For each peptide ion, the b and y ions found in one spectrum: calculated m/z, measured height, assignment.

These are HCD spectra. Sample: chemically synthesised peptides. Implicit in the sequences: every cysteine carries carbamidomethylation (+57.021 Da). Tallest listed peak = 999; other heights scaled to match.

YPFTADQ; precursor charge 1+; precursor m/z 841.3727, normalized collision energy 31
147.076; 260 [y1+]
261.123; 999 [b2+]
262.103; 549 [y2+]
333.140; 120 [y3+]
408.192; 490 [b3+]
434.188; 310 [y4+]
509.239; 649 [b4+]
580.277; 240 [b5+]
678.309; 619 [y6+]
695.304; 649 [b6+]

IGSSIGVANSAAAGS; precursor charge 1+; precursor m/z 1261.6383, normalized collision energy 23
463.215; 20 [y6+]
515.282; 30 [b6+]
577.258; 90 [y7+]
614.351; 180 [b7+]
648.295; 500 [y8+]
685.388; 250 [b8+]
747.363; 70 [y9+]
799.431; 220 [b9+]
804.385; 559 [y10+]
886.463; 230 [b10+]
917.469; 140 [y11+]
957.500; 440 [b11+]
1004.501; 120 [y12+]
1028.537; 709 [b12+]
1091.533; 120 [y13+]
1099.574; 999 [b13+]
1148.554; 40 [y14+]
1156.596; 350 [b14+]

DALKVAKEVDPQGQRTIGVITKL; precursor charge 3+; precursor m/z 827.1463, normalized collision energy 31
132.102; 34 [y1+]
187.071; 172 [b2+]
260.197; 482 [y2+]
300.155; 138 [b3+]
361.245; 276 [y3+]
428.250; 172 [b4+]
474.329; 69 [y4+]
527.319; 413 [b5+]
598.356; 310 [b6+]
657.399; 34 [y12++]
705.925; 999 [y13++]
812.973; 69 [y15++]
855.493; 103 [b8+]
877.494; 103 [y16++]
941.541; 172 [y17++]
954.021; 138 [b18++]
954.562; 172 [b9+]
977.060; 310 [y18++]
1003.555; 482 [b19++]
1026.594; 241 [y19++]
1060.097; 551 [b20++]
1069.589; 551 [b10+]
1110.621; 310 [b21++]
1410.843; 69 [y13+]

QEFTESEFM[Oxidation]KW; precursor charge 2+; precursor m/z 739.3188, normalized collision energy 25
205.097; 310 [y1+]
258.108; 689 [b2+]
333.192; 589 [y2+]
405.177; 240 [b3+]
480.228; 290 [y3+]
506.225; 70 [b4+]
537.234; 110 [y8++]
610.768; 160 [y9++]
627.296; 420 [y4+]
635.267; 60 [b5+]
637.274; 140 [b10++]
722.299; 160 [b6+]
756.339; 270 [y5+]
843.371; 999 [y6+]
851.342; 30 [b7+]
972.413; 609 [y7+]
998.410; 60 [b8+]
1073.461; 649 [y8+]
1145.446; 90 [b9+]
1220.529; 789 [y9+]
1349.572; 70 [y10+]

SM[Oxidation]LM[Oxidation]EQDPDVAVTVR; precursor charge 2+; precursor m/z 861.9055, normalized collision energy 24
175.119; 140 [y1+]
235.075; 220 [b2+]
274.187; 80 [y2+]
348.159; 230 [b3+]
375.235; 529 [y3+]
474.303; 200 [y4+]
495.194; 280 [b4+]
545.341; 390 [y5+]
624.237; 200 [b5+]
644.409; 100 [y6+]
688.330; 90 [y12++]
744.872; 519 [y13++]
752.295; 190 [b6+]
759.436; 30 [y7+]
818.389; 20 [y14++]
856.489; 999 [y8+]
867.322; 390 [b7+]
971.516; 569 [y9+]
1079.402; 40 [b9+]
1099.574; 320 [y10+]
1178.470; 130 [b10+]
1228.617; 390 [y11+]
1249.508; 80 [b11+]
1348.576; 150 [b12+]
1375.652; 180 [y12+]
1449.624; 10 [b13+]
1488.736; 100 [y13+]
1548.692; 20 [b14+]

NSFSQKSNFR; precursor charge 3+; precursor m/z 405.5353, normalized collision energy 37
175.119; 280 [y1+]
202.082; 110 [b2+]
322.187; 220 [y2+]
326.182; 80 [y5++]
349.151; 40 [b3+]
433.728; 80 [y7++]
436.230; 210 [y3+]
523.262; 999 [y4+]
651.357; 589 [y5+]
779.416; 90 [y6+]
866.448; 140 [y7+]

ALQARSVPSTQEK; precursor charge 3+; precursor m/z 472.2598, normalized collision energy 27
147.113; 30 [y1+]
185.128; 160 [b2+]
276.155; 20 [y2+]
313.187; 20 [b3+]
314.182; 30 [b6++]
345.177; 490 [y6++]
363.716; 20 [b7++]
404.214; 20 [y3+]
505.262; 50 [y4+]
516.278; 20 [y9++]
540.325; 20 [b5+]
551.796; 230 [y10++]
592.294; 120 [y5+]
615.826; 999 [y11++]
627.357; 130 [b6+]
672.367; 80 [y12++]
689.346; 589 [y6+]
726.426; 210 [b7+]

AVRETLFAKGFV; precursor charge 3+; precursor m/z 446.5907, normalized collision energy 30
118.086; 140 [y1+]
171.113; 80 [b2+]
265.155; 260 [y2+]
279.156; 130 [b5++]
327.214; 40 [b3+]
334.692; 140 [y6++]
450.271; 450 [y4+]
456.257; 90 [b4+]
521.308; 589 [y5+]
537.309; 70 [b10++]
557.304; 999 [b5+]
584.330; 70 [y10++]
610.843; 70 [b11++]
668.377; 629 [y6+]
670.388; 719 [b6+]
817.457; 100 [b7+]
888.494; 90 [b8+]

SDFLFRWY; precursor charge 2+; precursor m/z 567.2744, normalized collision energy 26
182.081; 440 [y1+]
203.066; 250 [b2+]
350.135; 450 [b3+]
368.160; 40 [y2+]
463.219; 100 [b4+]
466.245; 150 [y6++]
524.262; 230 [y3+]
671.330; 999 [y4+]
766.388; 120 [b6+]
784.414; 649 [y5+]
931.482; 440 [y6+]
952.468; 100 [b7+]

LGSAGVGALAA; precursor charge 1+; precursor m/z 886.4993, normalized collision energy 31
161.092; 233 [y2+]
171.113; 283 [b2+]
258.145; 383 [b3+]
386.203; 549 [b5+]
485.272; 999 [b6+]
542.293; 966 [b7+]
613.330; 566 [b8+]
726.414; 716 [b9+]

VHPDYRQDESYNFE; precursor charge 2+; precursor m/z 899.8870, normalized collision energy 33
148.060; 20 [y1+]
237.135; 999 [b2+]
295.129; 70 [y2+]
409.172; 10 [y3+]
449.214; 20 [b4+]
614.273; 20 [b10++]
752.826; 30 [b12++]
781.823; 20 [y12++]
850.353; 50 [y13++]
1011.464; 30 [b8+]
1140.507; 10 [b9+]
1227.539; 10 [b10+]
1350.560; 320 [y10+]
1390.602; 20 [b11+]
1465.587; 30 [y11+]
1504.645; 20 [b12+]
1562.639; 519 [y12+]

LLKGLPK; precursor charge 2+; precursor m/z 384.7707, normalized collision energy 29
147.113; 180 [y1+]
227.175; 130 [b2+]
244.166; 869 [y2+]
271.687; 140 [y5++]
328.229; 180 [y6++]
357.250; 50 [y3+]
412.292; 140 [b4+]
414.271; 400 [y4+]
525.376; 180 [b5+]
542.366; 999 [y5+]
655.450; 450 [y6+]